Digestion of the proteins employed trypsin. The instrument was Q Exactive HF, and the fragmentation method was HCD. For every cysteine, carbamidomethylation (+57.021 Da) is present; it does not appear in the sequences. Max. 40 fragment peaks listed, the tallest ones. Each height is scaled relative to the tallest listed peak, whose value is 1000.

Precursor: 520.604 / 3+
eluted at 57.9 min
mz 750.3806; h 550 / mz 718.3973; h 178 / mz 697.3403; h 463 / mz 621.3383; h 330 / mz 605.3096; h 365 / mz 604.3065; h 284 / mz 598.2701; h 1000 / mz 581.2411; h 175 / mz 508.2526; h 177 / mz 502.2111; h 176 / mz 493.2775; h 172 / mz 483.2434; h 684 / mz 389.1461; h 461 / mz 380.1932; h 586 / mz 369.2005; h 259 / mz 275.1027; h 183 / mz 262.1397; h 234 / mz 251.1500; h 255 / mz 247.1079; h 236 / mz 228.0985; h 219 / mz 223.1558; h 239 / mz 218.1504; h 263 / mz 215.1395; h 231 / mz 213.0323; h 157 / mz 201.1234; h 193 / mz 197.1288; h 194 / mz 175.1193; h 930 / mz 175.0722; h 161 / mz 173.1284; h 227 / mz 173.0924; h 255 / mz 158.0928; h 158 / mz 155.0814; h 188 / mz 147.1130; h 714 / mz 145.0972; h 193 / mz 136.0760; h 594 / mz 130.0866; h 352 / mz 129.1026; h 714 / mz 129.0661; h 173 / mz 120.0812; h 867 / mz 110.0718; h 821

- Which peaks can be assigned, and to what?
  598.27	y5+
175.12	y1+
110.07	Imm-H
483.24	y4+
380.19	b3+
750.38	b6+
697.34	y6+
621.34	b5+
604.31	b5-NH3+
369.20	y3+
251.15	internal HI
223.16	internal HI-CO
215.14	a2+
508.25	internal EHIQ
581.24	y5-NH3+
493.28	b4+
158.09	y1-NH3+

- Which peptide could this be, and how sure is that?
    LEHIQELVDNGHR, probability 99%

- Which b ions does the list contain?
  b3, b4, b5 and b6.

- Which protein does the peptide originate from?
  Calponin-homology (CH) domain-containing protein (fln-1, U4PBJ9, Caenorhabditis elegans), residues 1276 to 1288.

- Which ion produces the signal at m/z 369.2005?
  At m/z 369.2005 the ion is y3+, which denotes the last 3 residues (GHR), charge 1+.

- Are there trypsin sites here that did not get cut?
  Count: 0.